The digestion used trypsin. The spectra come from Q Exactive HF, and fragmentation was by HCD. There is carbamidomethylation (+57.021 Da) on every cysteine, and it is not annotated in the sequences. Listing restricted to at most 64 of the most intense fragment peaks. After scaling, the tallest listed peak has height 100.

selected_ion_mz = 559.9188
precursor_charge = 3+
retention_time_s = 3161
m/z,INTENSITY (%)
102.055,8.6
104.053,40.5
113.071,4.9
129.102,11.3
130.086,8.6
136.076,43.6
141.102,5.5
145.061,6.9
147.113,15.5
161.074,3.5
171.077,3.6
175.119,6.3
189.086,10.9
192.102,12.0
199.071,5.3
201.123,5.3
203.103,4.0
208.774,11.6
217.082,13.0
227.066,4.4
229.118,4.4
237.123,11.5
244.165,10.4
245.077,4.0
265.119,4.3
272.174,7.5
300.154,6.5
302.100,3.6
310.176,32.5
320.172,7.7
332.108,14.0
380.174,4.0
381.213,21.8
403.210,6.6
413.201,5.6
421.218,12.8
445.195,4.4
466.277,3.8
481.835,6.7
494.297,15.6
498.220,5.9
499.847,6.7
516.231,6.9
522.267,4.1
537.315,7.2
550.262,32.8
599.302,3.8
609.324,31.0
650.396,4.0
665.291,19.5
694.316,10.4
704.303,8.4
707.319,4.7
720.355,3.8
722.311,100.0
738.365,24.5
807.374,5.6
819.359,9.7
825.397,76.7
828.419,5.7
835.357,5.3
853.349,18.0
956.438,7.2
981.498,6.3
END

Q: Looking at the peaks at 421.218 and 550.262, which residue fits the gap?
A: A residue mass of 129.043, that of glutamate (E), matches the observed gap of 129.044.

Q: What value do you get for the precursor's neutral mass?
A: Neutral mass = 3 × (m/z − 1.00728) = 1676.735 Da.

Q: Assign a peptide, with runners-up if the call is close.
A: RYTEN[Deamidated]GMSEDLAYK
Probability: 0.99

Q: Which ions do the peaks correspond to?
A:
m/z 102.055: imm E
m/z 104.053: imm M
m/z 129.102: y1-H2O
m/z 130.086: y1-NH3
m/z 136.076: imm Y
m/z 147.113: y1
m/z 189.086: int SE-CO
m/z 199.071: int SE-H2O
m/z 201.123: int DL-CO
m/z 217.082: int SE
m/z 227.066: int EN[Deamidated]-H2O
m/z 229.118: int DL
m/z 237.123: int YT-CO
m/z 245.077: int EN[Deamidated]
m/z 265.119: int YT
m/z 300.154: int DLA
m/z 302.100: int EN[Deamidated]G
m/z 310.176: y2
m/z 320.172: b2
m/z 332.108: int SED
m/z 381.213: y3
m/z 403.210: b3-H2O
m/z 413.201: y7++
m/z 421.218: b3
m/z 445.195: int SEDL
m/z 494.297: y4
m/z 522.267: a4
m/z 550.262: b4
m/z 609.324: y5
m/z 665.291: b5
m/z 694.316: a6
m/z 704.303: b6-H2O
m/z 720.355: y6-H2O
m/z 722.311: b6
m/z 738.365: y6
m/z 825.397: y7
m/z 853.349: b7
m/z 956.438: y8

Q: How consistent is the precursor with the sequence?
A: Error -0.4 ppm vs. calculated m/z 559.9190.

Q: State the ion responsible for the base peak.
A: m/z 722.311 is labelled b6, which refers to the first 6 residues (RYTENG), charge 1+.

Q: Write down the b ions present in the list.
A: b2, b3, b4, b5, b6 and b7.